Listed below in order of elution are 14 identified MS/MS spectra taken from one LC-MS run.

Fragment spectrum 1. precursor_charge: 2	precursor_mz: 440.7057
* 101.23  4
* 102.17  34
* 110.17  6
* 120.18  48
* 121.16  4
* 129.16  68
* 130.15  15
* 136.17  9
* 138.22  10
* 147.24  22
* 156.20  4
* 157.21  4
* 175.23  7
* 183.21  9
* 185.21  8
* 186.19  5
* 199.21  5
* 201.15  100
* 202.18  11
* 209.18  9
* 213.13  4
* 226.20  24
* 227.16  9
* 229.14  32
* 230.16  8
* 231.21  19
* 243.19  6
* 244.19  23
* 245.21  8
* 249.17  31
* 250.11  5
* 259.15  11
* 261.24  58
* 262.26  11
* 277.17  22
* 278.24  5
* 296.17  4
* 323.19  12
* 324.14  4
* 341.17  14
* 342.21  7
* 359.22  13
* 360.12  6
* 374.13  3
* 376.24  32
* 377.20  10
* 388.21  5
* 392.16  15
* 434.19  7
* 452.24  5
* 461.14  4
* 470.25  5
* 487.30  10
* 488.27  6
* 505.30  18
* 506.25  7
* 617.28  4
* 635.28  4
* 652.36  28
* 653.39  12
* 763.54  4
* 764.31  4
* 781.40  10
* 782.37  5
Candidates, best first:
1) VEFEDNK: confident
Theoretical neutral mass: 879.3974 Da
Species: Apis mellifera
Peak labels: 201.15 a2+ | 129.16 y1-H2O+ | 261.24 y2+ | 120.18 imm F | 376.24 y3+ or b3+ | 229.14 b2+ | 652.36 y5+ | 244.19 y2-NH3+ or y4-H2O++ | 147.24 y1+ | 505.30 y4+ or b4+ | 359.22 y3-NH3+ or b3-NH3+ | 653.39 y5+ isotope | 781.40 y6+ | 487.30 b4-H2O+ or y4-H2O+ | 243.19 y2-H2O+ | 782.37 y6+ isotope | 635.28 y5-NH3+ | 764.31 y6-NH3+

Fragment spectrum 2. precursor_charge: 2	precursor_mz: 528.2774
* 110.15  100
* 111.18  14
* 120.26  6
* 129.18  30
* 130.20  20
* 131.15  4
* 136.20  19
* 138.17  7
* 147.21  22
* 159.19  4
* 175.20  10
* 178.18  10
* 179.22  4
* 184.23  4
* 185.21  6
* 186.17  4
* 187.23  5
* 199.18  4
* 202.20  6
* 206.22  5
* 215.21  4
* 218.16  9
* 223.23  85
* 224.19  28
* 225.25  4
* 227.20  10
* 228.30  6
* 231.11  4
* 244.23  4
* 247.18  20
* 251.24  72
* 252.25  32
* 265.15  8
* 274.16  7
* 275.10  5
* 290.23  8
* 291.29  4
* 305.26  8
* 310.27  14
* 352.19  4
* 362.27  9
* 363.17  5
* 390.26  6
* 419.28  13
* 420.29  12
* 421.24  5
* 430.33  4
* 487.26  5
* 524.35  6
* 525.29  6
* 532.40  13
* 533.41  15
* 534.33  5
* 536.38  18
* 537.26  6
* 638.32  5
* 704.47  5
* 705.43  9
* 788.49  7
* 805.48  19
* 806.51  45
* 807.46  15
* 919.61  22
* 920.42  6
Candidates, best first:
1) HLTGDLGGSAK: confident
Theoretical neutral mass: 1054.5407 Da
Species: Apis mellifera
Peak labels: 223.23 a2+ | 251.24 b2+ | 129.18 y1-H2O+ | 147.21 y1+ | 805.48 y9+ | 419.28 y5+ | 532.40 y6+ | 362.27 y4+ | 218.16 y2+ | 305.26 y3+ | 788.49 y9-NH3+ | 524.35 b5+ | 704.47 y8+ | 352.19 b3+

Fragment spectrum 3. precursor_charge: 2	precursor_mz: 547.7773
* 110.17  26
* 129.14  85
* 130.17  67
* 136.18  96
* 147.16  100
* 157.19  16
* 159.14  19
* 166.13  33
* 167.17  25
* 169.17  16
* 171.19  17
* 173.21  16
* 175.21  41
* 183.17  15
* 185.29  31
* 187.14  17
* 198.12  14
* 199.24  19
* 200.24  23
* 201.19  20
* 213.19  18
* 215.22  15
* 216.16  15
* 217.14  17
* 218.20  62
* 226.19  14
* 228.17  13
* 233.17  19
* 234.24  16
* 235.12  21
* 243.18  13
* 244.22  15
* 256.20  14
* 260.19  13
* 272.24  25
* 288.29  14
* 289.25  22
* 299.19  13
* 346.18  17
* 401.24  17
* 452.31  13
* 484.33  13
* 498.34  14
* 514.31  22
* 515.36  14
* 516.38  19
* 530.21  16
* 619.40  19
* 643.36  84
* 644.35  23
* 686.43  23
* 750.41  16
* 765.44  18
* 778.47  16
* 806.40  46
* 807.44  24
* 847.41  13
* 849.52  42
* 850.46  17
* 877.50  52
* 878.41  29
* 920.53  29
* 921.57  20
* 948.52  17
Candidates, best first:
1) RDELEYAAK: confident
Theoretical neutral mass: 1093.5404 Da
Species: Apis mellifera
Peak labels: 147.16 y1+ | 136.18 imm Y | 129.14 a1+ | 643.36 b5+ | 218.20 y2+ | 877.50 b7+ | 806.40 b6+ | 878.41 b7+ isotope | 920.53 a8+ or y8-H2O+ | 272.24 b2+ or y3-NH3+ | 807.44 b6+ isotope | 644.35 b5+ isotope | 200.24 y2-H2O+ | 514.31 b4+ | 289.25 y3+ | 948.52 b8+ | 401.24 b3+ | 778.47 a6+ | 244.22 a2+ | 452.31 y4+

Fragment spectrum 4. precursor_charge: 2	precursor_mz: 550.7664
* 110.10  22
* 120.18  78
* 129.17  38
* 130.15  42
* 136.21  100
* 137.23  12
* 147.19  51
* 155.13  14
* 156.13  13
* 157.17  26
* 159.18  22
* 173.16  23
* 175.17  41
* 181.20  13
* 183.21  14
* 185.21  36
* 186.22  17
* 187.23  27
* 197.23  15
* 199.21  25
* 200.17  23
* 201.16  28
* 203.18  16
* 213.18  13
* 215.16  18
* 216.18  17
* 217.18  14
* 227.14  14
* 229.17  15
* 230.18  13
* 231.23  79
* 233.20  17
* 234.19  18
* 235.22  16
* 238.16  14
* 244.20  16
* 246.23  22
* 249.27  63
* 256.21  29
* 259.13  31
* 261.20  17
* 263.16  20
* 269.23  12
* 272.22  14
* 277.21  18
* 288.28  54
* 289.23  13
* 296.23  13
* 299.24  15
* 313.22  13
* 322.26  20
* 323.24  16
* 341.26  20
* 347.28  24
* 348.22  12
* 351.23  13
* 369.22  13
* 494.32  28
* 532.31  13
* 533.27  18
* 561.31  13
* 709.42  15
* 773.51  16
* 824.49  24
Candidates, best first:
1) EFDSQFTVK: confident
Theoretical neutral mass: 1099.5186 Da
Peak labels: 120.18 imm F | 249.27 a2+ | 147.19 y1+ | 130.15 y1-NH3+ | 129.17 y1-H2O+ | 259.13 b2-H2O+ | 494.32 y4+ | 347.28 y3+ | 824.49 y7+ | 246.23 y2+ | 277.21 b2+ | 229.17 y2-NH3+ | 709.42 y6+

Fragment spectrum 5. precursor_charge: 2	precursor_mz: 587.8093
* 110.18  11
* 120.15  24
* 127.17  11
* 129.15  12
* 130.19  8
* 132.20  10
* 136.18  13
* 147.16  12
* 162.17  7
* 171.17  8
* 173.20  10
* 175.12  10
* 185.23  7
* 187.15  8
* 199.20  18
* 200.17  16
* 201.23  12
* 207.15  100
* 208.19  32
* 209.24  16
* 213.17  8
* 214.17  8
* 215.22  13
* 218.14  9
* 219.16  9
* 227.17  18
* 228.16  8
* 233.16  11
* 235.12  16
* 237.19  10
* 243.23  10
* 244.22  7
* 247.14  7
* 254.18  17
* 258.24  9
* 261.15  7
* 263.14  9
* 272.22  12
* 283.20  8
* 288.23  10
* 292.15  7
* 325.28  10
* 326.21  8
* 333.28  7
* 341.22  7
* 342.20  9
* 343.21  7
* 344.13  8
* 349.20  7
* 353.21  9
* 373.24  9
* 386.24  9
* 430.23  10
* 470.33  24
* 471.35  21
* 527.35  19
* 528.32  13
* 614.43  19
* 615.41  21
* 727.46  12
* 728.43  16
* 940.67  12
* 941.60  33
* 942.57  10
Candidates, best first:
1) SFGGVISGPPEK: confident
Theoretical neutral mass: 1173.6030 Da
Species: Apis mellifera
Peak labels: 207.15 a2+ | 470.33 y4+ | 120.15 imm F | 614.43 y6+ | 527.35 y5+ | 235.12 b2+ | 147.16 y1+ | 940.67 y10+ | 129.15 y1-H2O+ | 727.46 y7+ | 430.23 b5-H2O+ | 373.24 y3+ | 258.24 y2-H2O+ | 349.20 b4+ | 292.15 b3+

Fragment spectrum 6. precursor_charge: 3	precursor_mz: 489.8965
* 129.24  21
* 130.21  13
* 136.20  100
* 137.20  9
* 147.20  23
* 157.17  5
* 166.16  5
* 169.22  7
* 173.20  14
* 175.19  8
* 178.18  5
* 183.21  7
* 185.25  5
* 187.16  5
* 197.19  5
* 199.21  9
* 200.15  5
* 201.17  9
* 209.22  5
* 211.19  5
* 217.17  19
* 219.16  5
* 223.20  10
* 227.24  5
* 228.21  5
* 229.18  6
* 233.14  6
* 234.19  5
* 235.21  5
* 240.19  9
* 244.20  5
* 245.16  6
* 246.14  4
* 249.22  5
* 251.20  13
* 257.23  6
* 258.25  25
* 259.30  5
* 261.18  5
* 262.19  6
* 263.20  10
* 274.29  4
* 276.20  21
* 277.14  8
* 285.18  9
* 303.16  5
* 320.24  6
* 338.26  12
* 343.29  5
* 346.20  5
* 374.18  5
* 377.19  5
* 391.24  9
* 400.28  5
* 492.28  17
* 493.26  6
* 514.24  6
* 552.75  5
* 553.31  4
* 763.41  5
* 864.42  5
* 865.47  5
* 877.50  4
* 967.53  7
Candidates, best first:
1) YSIHFDNVTDEK: confident
Theoretical neutral mass: 1466.6678 Da
Species: Apis mellifera
Peak labels: 136.20 imm Y | 258.25 y2-H2O+ | 147.20 y1+ | 129.24 y1-H2O+ | 276.20 y2+ | 492.28 y4+ | 251.20 b2+ | 223.20 a2+ | 391.24 y3+ | 967.53 y8+ | 233.14 b2-H2O+ | 493.26 y4+ isotope | 763.41 b6+ | 346.20 b3-H2O+ | 374.18 y3-NH3+ | 877.50 b7+

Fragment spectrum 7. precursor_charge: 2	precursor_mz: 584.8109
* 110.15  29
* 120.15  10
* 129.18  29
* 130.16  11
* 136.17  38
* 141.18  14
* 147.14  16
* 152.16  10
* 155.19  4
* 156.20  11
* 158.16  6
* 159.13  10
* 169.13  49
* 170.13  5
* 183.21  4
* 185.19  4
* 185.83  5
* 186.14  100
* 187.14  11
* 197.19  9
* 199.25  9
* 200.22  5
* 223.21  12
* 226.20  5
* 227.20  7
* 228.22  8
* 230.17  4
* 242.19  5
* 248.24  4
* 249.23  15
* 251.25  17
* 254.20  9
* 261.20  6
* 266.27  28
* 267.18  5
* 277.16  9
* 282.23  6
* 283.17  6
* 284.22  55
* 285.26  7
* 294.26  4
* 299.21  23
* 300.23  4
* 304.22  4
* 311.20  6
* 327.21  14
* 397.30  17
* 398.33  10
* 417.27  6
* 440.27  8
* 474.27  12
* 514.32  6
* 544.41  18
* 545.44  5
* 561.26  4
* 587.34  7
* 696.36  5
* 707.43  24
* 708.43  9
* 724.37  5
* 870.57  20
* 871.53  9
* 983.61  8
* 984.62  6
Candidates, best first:
1) GQLYYFLHK: confident
Theoretical neutral mass: 1167.6077 Da
Species: Apis mellifera
Peak labels: 186.14 b2+ | 284.22 y2+ | 169.13 b2-NH3+ | 136.17 imm Y | 129.18 y1-H2O+ | 110.15 imm H | 266.27 y2-H2O+ | 707.43 y5+ | 299.21 b3+ | 870.57 y6+ | 544.41 y4+ | 397.30 y3+ | 147.14 y1+ | 120.15 imm F | 708.43 y5+ isotope | 871.53 y6+ isotope | 983.61 y7+ | 282.23 b3-NH3+ | 984.62 y7+ isotope | 158.16 a2+ | 545.44 y4+ isotope

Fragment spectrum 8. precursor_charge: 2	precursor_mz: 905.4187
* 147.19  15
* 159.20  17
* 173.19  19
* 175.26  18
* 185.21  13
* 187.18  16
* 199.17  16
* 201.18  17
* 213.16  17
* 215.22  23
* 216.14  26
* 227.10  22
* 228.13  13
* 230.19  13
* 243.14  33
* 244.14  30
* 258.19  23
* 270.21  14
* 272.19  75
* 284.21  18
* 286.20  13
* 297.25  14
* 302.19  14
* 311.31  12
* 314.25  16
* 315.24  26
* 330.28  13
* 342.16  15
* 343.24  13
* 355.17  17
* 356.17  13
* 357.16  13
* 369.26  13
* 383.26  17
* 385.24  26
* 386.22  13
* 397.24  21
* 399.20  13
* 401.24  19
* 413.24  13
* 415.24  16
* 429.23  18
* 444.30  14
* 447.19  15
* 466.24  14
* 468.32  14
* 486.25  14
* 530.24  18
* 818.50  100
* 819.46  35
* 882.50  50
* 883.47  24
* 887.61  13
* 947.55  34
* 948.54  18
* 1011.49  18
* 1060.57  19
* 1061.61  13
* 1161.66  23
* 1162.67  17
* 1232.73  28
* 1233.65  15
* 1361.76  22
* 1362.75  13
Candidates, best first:
1) DGVIEATLEPENGYM(+15.99)R: probable
Theoretical neutral mass: 1808.8251 Da
Species: Apis mellifera
Peak labels: 272.19 b3+ | 882.50 y7+ | 385.24 b4+ | 883.47 y7+ isotope | 173.19 b2+ | 175.26 y1+ | 1011.49 y8+ | 468.32 y3-NH3+

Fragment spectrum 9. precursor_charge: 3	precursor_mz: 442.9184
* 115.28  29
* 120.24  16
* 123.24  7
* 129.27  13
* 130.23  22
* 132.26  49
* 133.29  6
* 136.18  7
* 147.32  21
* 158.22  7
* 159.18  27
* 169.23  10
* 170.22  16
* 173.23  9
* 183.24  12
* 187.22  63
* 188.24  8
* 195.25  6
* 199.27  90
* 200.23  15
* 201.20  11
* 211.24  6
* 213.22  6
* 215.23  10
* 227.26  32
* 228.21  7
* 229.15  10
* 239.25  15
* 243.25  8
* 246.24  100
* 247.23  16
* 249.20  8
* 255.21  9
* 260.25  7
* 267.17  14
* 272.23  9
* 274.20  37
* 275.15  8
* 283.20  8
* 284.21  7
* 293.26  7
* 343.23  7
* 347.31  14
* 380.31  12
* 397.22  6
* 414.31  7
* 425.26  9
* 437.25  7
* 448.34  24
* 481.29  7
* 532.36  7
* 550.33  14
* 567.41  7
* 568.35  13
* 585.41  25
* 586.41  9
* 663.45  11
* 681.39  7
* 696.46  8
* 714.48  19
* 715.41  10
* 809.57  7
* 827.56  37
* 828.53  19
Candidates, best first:
1) SWLILEHTSLK: confident
Theoretical neutral mass: 1325.7343 Da
Species: Apis mellifera
Peak labels: 246.24 a2+ | 274.20 b2+ | 827.56 y7+ | 159.18 imm W | 585.41 y5+ | 448.34 y4+ | 147.32 y1+ | 828.53 y7+ isotope | 714.48 y6+ | 347.31 y3+ | 568.35 y5-NH3+ | 715.41 y6+ isotope | 586.41 y5+ isotope | 243.25 y2-NH3+ | 696.46 y6-H2O+ | 293.26 y5++ | 809.57 y7-H2O+ | 567.41 y5-H2O+ | 260.25 y2+

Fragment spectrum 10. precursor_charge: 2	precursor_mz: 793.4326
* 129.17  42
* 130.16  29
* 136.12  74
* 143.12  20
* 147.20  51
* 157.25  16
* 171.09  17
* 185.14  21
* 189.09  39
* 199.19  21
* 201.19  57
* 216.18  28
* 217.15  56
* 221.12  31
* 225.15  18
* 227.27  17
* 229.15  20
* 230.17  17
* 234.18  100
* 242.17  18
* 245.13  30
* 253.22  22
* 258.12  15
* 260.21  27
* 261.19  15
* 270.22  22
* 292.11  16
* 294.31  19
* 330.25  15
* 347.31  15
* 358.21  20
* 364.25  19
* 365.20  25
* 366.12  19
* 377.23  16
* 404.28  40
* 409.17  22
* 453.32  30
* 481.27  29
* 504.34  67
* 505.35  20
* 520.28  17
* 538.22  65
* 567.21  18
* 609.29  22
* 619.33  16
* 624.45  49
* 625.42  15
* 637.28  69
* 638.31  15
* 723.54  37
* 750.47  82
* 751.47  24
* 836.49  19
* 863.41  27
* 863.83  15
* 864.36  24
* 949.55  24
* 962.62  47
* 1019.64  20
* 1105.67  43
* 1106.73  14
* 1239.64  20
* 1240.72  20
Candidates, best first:
1) DLDHGVLIVGYGISK: confident
Theoretical neutral mass: 1584.8512 Da
Species: Apis mellifera
Peak labels: 234.18 y2+ | 750.47 b7+ | 136.12 imm Y | 637.28 b6+ | 538.22 b5+ | 201.19 a2+ | 217.15 y2-NH3+ | 147.20 y1+ | 624.45 y6+ | 962.62 b9+ | 1105.67 y11+ | 129.17 y1-H2O+ | 404.28 y4+ | 723.54 y7+ | 453.32 a4+ | 481.27 b4+ | 216.18 y2-H2O+ | 863.41 b8+ | 949.55 y9+ | 751.47 b7+ isotope | 609.29 a6+ | 229.15 b2+ | 1019.64 b10+ | 1239.64 b12+ | 836.49 y8+ | 520.28 b5-H2O+ | 619.33 b6-H2O+ | 638.31 b6+ isotope | 330.25 y3-NH3+ | 347.31 y3+ | 625.42 y6+ isotope | 1106.73 y11+ isotope

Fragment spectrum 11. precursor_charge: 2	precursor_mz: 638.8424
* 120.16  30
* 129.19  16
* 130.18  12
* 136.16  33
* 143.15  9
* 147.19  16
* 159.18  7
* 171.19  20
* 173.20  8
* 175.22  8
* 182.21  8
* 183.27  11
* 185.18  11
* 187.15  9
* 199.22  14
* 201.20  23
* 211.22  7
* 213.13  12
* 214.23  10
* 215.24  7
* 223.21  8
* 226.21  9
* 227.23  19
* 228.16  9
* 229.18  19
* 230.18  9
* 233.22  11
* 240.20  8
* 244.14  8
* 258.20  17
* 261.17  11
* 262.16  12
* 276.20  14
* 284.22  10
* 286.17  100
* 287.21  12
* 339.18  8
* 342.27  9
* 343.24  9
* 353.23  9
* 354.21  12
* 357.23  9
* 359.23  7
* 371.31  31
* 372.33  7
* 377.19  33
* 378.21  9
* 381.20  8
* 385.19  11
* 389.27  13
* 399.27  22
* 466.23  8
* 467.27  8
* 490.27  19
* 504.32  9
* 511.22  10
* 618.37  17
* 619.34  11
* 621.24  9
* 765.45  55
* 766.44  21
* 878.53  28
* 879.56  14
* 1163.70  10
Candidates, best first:
1) LGDLIFNDIEK: confident
Theoretical neutral mass: 1275.6711 Da
Species: Apis mellifera
Peak labels: 286.17 b3+ | 765.45 y6+ | 371.31 a4+ or y3-H2O+ | 120.16 imm F | 878.53 y7+ | 399.27 b4+ | 766.44 y6+ isotope | 171.19 b2+ | 258.20 a3+ or y2-H2O+ | 618.37 y5+ | 129.19 y1-H2O+ | 147.19 y1+ | 276.20 y2+ | 879.56 y7+ isotope | 389.27 y3+ | 1163.70 y10+ | 143.15 a2+ | 504.32 y4+ | 381.20 b4-H2O+

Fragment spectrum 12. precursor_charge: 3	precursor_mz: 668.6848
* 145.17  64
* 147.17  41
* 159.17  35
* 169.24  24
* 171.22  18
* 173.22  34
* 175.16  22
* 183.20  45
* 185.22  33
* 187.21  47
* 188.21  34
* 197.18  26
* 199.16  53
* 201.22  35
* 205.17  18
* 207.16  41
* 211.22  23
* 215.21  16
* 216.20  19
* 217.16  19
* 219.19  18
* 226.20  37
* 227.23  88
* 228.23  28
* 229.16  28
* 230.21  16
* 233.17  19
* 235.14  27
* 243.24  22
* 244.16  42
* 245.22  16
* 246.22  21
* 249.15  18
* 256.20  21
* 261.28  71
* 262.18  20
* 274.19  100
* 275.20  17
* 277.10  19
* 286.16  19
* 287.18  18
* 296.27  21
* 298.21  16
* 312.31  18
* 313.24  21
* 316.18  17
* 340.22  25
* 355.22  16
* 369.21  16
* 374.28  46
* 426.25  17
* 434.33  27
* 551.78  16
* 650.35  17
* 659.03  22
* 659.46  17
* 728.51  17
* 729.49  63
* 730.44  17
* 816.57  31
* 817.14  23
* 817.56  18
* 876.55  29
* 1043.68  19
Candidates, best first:
1) SGEVSIDFRPVIDNTLNK: probable
Theoretical neutral mass: 2003.0324 Da
Species: Apis mellifera
Peak labels: 274.19 b3+ | 261.28 y2+ | 145.17 b2+ | 374.28 y3+ | 244.16 y2-NH3+ | 147.17 y1+ | 243.24 y2-H2O+ | 659.03 y11++ | 246.22 a3+ | 256.20 b3-H2O+ | 355.22 b4-H2O+

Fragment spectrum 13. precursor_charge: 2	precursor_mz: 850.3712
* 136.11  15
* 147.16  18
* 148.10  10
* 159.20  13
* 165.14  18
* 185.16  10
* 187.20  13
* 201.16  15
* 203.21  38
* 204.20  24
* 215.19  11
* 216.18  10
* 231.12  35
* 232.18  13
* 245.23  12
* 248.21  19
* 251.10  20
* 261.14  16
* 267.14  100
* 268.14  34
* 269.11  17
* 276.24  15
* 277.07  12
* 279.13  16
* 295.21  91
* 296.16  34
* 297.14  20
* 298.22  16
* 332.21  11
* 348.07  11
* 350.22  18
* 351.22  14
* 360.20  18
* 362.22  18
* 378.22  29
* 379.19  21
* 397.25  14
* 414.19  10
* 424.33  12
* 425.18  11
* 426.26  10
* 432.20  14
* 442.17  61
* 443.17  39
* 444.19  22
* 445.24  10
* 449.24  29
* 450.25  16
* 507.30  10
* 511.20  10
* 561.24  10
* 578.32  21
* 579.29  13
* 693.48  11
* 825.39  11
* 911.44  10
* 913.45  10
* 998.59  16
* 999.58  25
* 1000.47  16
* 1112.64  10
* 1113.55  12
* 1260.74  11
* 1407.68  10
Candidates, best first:
1) M(+15.99)FFFLSSMDESNTK: confident
Theoretical neutral mass: 1698.7269 Da
Species: Apis mellifera
Peak labels: 267.14 a2+ | 295.21 b2+ | 442.17 b3+ | 449.24 y4+ | 578.32 y5+ | 248.21 y2+ | 362.22 y3+ | 147.16 y1+ | 998.59 y9+ | 432.20 y4-NH3+ | 693.48 y6+ | 561.24 a4+ or y5-NH3+ | 414.19 a3+ | 911.44 y8+

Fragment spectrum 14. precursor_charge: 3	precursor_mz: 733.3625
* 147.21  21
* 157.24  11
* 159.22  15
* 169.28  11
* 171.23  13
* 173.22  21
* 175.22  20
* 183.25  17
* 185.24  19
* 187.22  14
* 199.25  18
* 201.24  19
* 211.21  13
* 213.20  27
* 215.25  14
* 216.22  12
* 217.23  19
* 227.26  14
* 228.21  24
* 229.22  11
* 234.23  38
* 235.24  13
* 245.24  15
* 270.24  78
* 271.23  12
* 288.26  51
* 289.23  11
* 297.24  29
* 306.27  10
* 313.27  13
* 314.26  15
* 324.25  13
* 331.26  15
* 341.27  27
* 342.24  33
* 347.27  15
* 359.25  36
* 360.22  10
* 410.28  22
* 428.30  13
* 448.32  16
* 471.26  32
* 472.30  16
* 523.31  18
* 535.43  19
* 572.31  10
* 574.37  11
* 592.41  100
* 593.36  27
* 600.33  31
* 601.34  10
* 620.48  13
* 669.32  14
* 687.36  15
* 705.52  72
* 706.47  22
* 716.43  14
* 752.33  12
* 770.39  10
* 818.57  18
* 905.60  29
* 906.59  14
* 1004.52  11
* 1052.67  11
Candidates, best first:
1) SSLAPDEEESTFSILGSTISK: confident
Theoretical neutral mass: 2197.0638 Da
Species: Apis mellifera
Peak labels: 592.41 y6+ | 270.24 b3-H2O+ | 705.52 y7+ | 288.26 b3+ | 234.23 y2+ | 359.25 b4+ | 905.60 y9+ | 593.36 y6+ isotope | 341.27 b4-H2O+ | 706.47 y7+ isotope | 147.21 y1+ | 175.22 b2+ | 217.23 y2-NH3+ | 535.43 y5+ | 818.57 y8+ | 523.31 b10++ | 448.32 y4+ | 347.27 y3+ | 331.26 a4+ | 906.59 y9+ isotope | 428.30 a5+ | 1052.67 y10+ | 360.22 b4+ isotope

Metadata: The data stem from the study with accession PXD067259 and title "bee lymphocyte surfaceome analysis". The sample is from Apis mellifera. Sample details: material: hemocytes; extract: cell-surface tryptic shaving peptides. Digest: trypsin. Run on Orbitrap Exploris 240, fragmented with HCD. Fragment m/z values are accurate only to about 0.5.